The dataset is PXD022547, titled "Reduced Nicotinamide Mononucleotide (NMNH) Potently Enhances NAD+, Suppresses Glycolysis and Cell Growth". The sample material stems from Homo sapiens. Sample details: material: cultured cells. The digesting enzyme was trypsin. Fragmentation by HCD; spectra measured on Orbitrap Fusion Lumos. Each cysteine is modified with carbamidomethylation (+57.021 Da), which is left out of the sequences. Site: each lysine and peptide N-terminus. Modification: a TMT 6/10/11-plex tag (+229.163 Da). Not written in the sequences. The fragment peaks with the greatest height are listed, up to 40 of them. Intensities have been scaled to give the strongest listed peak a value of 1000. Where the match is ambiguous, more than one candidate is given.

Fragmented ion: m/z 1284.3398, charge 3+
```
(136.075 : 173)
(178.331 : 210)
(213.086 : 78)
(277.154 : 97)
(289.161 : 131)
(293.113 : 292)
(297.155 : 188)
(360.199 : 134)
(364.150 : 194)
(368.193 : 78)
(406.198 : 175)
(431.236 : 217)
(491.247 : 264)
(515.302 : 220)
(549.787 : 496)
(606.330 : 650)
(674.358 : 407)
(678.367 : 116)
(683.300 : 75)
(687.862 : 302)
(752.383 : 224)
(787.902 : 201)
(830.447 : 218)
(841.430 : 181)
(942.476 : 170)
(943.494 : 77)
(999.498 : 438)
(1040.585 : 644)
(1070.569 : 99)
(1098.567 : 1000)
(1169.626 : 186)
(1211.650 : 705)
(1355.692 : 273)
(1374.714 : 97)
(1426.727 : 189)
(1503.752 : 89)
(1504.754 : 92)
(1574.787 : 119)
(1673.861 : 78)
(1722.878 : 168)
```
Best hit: GLDYYTGVIYEAVLLQTPAQAGEEPLGVGSVAAGGR
Probability: 99%
Calculated mass: 3849.9992 Da
Intensity explained: 74%
Source protein: Histidine--tRNA ligase, cytoplasmic (HARS1, P12081)
Protein positions: 327-362
Taxon: Homo sapiens
Neutral mass: 3849.998 Da
Residues whose order the peaks leave open: G1-D3, L14-T17, P18-Q20, G22-E23, P25-L26, G27-V28, G29-V31, G34-R36
Interpreted peaks: 136.075 Y immonium, 277.154 internal IY, 289.161 y3, 293.113 internal YE, 297.155 internal PAQ, 360.199 y4, 364.150 internal YEA, 368.193 internal PAQA, 406.198 internal IYE, 431.236 y5, 515.302 b3, 674.358 y8, 678.367 b4, 830.447 y10, 841.430 b5, 942.476 b6, 999.498 b7, 1040.585 y12, 1070.569 a8, 1098.567 b8, 1169.626 y13, 1211.650 b9, 1355.692 y15, 1374.714 b10, 1426.727 y16, 1503.752 b11, 1504.754 b11 13C, 1574.787 b12, 1673.861 b13, 1722.878 y19